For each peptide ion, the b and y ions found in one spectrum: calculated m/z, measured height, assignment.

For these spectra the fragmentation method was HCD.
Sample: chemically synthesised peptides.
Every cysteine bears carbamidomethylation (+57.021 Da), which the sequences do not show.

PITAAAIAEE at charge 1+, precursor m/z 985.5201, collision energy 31
211.144 | 15 <b2>
312.192 | 33 <b3>
383.229 | 35 <b4>
454.266 | 48 <b5>
525.303 | 100 <b6>
638.387 | 19 <b7>
838.467 | 5 <b9>

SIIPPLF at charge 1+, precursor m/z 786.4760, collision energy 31
201.123 | 3 <b2>
279.170 | 2 <y2>
314.207 | 1 <b3>
376.223 | 12 <y3>
473.276 | 100 <y4>
586.360 | 1 <y5>

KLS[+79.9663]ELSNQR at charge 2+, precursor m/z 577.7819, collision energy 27
175.119 | 19 <y1>
242.186 | 100 <b2>
303.178 | 11 <y2>
409.185 | 8 <b3>
417.220 | 17 <y3>
504.252 | 69 <y4>
538.227 | 7 <b4>
617.337 | 61 <y5>
651.311 | 12 <b5>
746.379 | 96 <y6>
852.386 | 7 <b7>
913.378 | 67 <y7>
980.445 | 7 <b8>
1026.462 | 19 <y8>

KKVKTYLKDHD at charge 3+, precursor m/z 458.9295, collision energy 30
129.102 | 100 <b2++>
134.045 | 8 <y1>
257.197 | 4 <b2>
271.104 | 20 <y2>
293.208 | 4 <b5++>
314.158 | 4 <y5++>
356.266 | 9 <b3>
374.739 | 4 <b6++>
386.131 | 12 <y3>
395.690 | 7 <y6++>
484.361 | 7 <b4>
510.261 | 12 <y8++>
559.796 | 32 <y9++>
621.372 | 5 <b10++>
623.843 | 61 <y10++>
627.310 | 22 <y5>
790.373 | 11 <y6>
891.421 | 22 <y7>
1019.516 | 7 <y8>

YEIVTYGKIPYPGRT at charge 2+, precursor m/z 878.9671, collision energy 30
293.113 | 76 <b2>
333.188 | 2 <y3>
406.197 | 41 <b3>
430.241 | 23 <y4>
505.266 | 22 <b4>
576.314 | 2 <y10++>
593.304 | 14 <y5>
606.313 | 100 <b5>
626.838 | 7 <y11++>
676.372 | 9 <y12++>
690.357 | 100 <y6>
732.914 | 13 <y13++>
769.377 | 56 <b6>
797.435 | 3 <y14++>
803.441 | 25 <y7>
819.438 | 2 <b14++>
826.398 | 44 <b7>
931.536 | 10 <y8>
954.493 | 4 <b8>
988.557 | 37 <y9>
1067.577 | 15 <b9>
1151.621 | 24 <y10>
1252.668 | 34 <y11>
1327.693 | 2 <b11>
1351.737 | 12 <y12>
1464.821 | 3 <y13>

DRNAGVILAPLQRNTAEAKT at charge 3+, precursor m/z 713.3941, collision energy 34
120.066 | 4 <y1>
248.160 | 26 <y2>
257.622 | 1 <b5++>
272.135 | 5 <b2>
307.156 | 3 <b6++>
319.198 | 10 <y3>
363.698 | 9 <b7++>
386.178 | 3 <b3>
420.240 | 7 <b8++>
448.240 | 1 <y4>
514.237 | 7 <b5>
613.305 | 45 <b6>
614.836 | 4 <y11++>
650.354 | 1 <y12++>
702.907 | 4 <b13++>
726.389 | 51 <b7>
759.929 | 3 <b14++>
810.452 | 6 <b15++>
839.473 | 20 <b8>
841.483 | 1 <y16++>
845.971 | 10 <b16++>
910.510 | 100 <b9>
946.011 | 26 <b18++>
1010.058 | 3 <b19++>
1018.528 | 1 <y9>
1120.647 | 1 <b11>
1131.612 | 1 <y10>
1228.664 | 7 <y11>
1299.702 | 2 <y12>

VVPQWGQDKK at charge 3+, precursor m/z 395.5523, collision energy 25
138.108 | 1 <y2++>
147.113 | 5 <y1>
199.144 | 16 <b2>
275.208 | 11 <y2>
390.235 | 1 <y3>
445.230 | 3 <y7++>
493.756 | 100 <y8++>
543.291 | 3 <y9++>
575.315 | 5 <y5>
761.394 | 18 <y6>
889.453 | 3 <y7>

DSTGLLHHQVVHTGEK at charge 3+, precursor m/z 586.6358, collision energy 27
147.113 | 5 <y1>
203.066 | 22 <b2>
286.145 | 1 <y5++>
304.114 | 1 <b3>
333.177 | 3 <y3>
361.135 | 4 <b4>
385.214 | 1 <y7++>
431.214 | 1 <b8++>
434.225 | 6 <y4>
449.243 | 4 <y8++>
474.219 | 4 <b5>
495.244 | 9 <b9++>
517.773 | 13 <y9++>
544.778 | 8 <b10++>
571.283 | 10 <y5>
586.302 | 49 <y10++>
587.304 | 94 <b6>
594.312 | 4 <b11++>
642.844 | 37 <y11++>
662.841 | 2 <b12++>
670.352 | 12 <y6>
699.386 | 17 <y12++>
724.362 | 3 <b7>
727.897 | 100 <y13++>
769.420 | 17 <y7>
778.421 | 100 <y14++>
806.397 | 9 <b15++>
821.937 | 5 <y15++>
861.421 | 3 <b8>
897.479 | 4 <y8>
1034.538 | 4 <y9>

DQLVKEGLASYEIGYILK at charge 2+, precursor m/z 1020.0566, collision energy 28
147.113 | 10 <y1>
244.093 | 56 <b2>
260.197 | 26 <y2>
357.177 | 100 <b3>
373.281 | 14 <y3>
456.245 | 43 <b4>
536.344 | 6 <y4>
584.340 | 4 <b5>
593.366 | 22 <y5>
667.335 | 12 <b12++>
706.450 | 13 <y6>
713.383 | 31 <b6>
723.877 | 4 <b13++>
752.388 | 12 <b14++>
770.404 | 9 <b7>
792.438 | 41 <y14++>
833.920 | 10 <b15++>
835.492 | 8 <y7>
841.972 | 27 <y15++>
883.488 | 12 <b8>
890.462 | 4 <b16++>
898.514 | 20 <y16++>
947.004 | 2 <b17++>
954.525 | 13 <b9>
962.543 | 29 <y17++>
998.556 | 10 <y8>
1041.557 | 5 <b10>
1085.588 | 25 <y9>
1156.625 | 29 <y10>
1204.621 | 2 <b11>
1269.709 | 6 <y11>
1326.730 | 29 <y12>
1333.663 | 6 <b12>
1446.747 | 2 <b13>
1455.773 | 16 <y13>
1583.868 | 4 <y14>

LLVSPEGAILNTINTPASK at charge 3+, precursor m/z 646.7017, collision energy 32
147.113 | 19 <y1>
227.175 | 100 <b2>
234.145 | 8 <y2>
326.244 | 13 <b3>
402.235 | 60 <y4>
413.276 | 11 <b4>
617.325 | 43 <y6>
650.367 | 9 <y13++>
696.393 | 10 <b7>
730.409 | 54 <y7>
763.415 | 30 <y15++>
767.430 | 38 <b8>
806.931 | 9 <y16++>
831.457 | 30 <y8>
856.465 | 7 <y17++>
880.514 | 19 <b9>
945.500 | 48 <y9>
1058.584 | 34 <y10>
1171.668 | 12 <y11>
1299.727 | 10 <y13>

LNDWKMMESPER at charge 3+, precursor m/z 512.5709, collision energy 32
175.119 | 26 <y1>
201.111 | 17 <y3++>
228.134 | 21 <b2>
244.627 | 6 <y4++>
304.162 | 7 <y2>
343.161 | 9 <b3>
401.214 | 55 <y3>
440.189 | 2 <y7++>
488.246 | 77 <y4>
504.236 | 37 <y8++>
529.241 | 2 <b4>
597.276 | 31 <y9++>
617.289 | 58 <y5>
654.789 | 22 <y10++>
711.811 | 49 <y11++>
748.329 | 63 <y6>
788.376 | 5 <b6>
879.370 | 100 <y7>
919.416 | 2 <b7>
1007.465 | 27 <y8>
1193.544 | 2 <y9>